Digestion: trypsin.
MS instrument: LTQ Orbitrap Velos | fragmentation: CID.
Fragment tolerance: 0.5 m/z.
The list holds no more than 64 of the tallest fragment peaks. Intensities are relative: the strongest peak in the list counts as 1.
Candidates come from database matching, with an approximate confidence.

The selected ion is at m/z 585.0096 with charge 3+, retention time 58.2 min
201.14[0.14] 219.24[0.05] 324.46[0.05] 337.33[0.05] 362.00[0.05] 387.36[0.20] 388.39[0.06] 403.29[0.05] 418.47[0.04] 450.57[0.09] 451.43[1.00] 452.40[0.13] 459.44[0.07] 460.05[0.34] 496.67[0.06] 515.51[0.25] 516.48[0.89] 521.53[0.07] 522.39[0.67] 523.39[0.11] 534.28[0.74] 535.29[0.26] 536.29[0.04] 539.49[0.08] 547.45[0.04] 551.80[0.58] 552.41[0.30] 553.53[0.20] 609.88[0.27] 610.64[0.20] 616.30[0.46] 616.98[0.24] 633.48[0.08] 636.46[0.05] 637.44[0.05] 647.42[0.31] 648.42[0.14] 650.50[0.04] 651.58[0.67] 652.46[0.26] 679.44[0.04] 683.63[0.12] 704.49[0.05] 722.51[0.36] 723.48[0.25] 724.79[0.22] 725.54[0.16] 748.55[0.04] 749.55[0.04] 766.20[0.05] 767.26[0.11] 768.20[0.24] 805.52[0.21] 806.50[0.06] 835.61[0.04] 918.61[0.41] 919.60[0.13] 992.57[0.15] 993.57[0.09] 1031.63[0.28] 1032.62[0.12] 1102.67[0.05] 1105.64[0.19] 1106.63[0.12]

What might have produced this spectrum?
[iTRAQ8plex]-EIEELLAEAK[iTRAQ8plex]
ID confidence: very high

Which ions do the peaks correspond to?
451.43  y1
516.48  b6++
522.39  y2
651.58  y3
551.80  b7++
616.30  b8++
918.61  b5
722.51  y4
460.05  b5++
1031.63  b6
652.46  y3 13C
805.52  b4
919.60  b5 13C
452.40  y1 13C
1032.62  b6 13C
523.39  y2 13C
539.49  y7++
633.48  y3-H2O
806.50  b4 13C
1102.67  b7
704.49  y4-H2O
362.00  y4++
835.61  y5
418.47  y5++
547.45  b2